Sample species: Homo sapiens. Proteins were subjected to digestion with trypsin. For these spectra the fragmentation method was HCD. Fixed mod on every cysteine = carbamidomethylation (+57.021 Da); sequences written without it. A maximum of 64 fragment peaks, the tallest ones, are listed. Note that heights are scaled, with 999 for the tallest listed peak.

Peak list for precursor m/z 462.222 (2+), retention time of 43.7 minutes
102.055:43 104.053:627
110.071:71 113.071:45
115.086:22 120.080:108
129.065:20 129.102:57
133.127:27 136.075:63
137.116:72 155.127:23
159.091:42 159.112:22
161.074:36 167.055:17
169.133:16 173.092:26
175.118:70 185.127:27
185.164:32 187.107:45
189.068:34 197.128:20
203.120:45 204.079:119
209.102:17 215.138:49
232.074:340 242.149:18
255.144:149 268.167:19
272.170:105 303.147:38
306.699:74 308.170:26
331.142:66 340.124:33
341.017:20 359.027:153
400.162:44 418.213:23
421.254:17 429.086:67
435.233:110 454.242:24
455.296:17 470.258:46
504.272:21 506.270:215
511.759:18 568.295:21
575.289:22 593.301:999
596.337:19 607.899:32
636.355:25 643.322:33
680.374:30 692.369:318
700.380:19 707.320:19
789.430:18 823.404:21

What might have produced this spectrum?
[Carbamyl]-GMVSAYPR
Confidence in the match: 0.99

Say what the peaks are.
104.053 Imm-M, 136.075 Imm-Y, 159.112 int VS-CO, 175.118 y1, 187.107 int VS, 204.079 a2, 232.074 b2, 255.144 y2-NH3, 272.170 y2, 303.147 a3, 331.142 b3, 400.162 b4-H2O, 435.233 y3, 506.270 y4, 575.289 y5-H2O, 593.301 y5, 692.369 y6, 823.404 y7

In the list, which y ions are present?
y1, y2, y3, y4, y5, y6 and y7.